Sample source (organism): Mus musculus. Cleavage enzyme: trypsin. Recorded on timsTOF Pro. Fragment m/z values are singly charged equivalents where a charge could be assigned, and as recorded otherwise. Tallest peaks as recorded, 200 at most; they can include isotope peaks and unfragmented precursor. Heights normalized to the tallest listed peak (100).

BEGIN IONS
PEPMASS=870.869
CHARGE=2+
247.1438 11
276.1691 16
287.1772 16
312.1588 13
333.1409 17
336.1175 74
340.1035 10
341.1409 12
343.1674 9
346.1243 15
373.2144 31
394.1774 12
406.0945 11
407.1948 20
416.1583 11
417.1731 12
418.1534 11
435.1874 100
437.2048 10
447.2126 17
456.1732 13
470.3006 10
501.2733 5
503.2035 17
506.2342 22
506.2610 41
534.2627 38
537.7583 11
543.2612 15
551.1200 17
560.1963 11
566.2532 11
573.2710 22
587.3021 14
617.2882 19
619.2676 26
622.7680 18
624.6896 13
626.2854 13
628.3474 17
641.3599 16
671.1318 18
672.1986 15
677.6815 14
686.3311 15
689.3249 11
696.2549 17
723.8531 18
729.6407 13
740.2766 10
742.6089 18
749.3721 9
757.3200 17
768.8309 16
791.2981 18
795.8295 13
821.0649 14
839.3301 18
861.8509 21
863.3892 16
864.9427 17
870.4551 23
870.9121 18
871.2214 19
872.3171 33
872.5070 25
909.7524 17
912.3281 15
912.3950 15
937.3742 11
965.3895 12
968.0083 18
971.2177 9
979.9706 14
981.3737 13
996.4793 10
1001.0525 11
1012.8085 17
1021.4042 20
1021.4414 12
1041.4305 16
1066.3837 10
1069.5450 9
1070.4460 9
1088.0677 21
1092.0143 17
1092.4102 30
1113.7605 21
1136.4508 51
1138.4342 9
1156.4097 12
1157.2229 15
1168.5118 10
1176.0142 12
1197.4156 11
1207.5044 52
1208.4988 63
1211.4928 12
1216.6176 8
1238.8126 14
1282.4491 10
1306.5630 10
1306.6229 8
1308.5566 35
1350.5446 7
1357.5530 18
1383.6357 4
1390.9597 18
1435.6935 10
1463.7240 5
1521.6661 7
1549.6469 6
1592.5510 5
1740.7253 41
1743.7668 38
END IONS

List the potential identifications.
GYDVVADC[Carbamidomethyl]C[Carbamidomethyl]DNVPTR
P(correct): 99%
Also possible: none in contention

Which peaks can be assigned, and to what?
* 435.1874 = b4
* 336.1175 = b3
* 1208.4988 = y10 13C
* 1207.5044 = y10
* 1136.4508 = y9
* 506.2610 = a5
* 534.2627 = b5
* 373.2144 = y3
* 861.8509 = prec-H2O^2
* 407.1948 = a4
* 1021.4042 = y8
* 276.1691 = y2
* 417.1731 = b4-H2O
* 1306.5630 = y11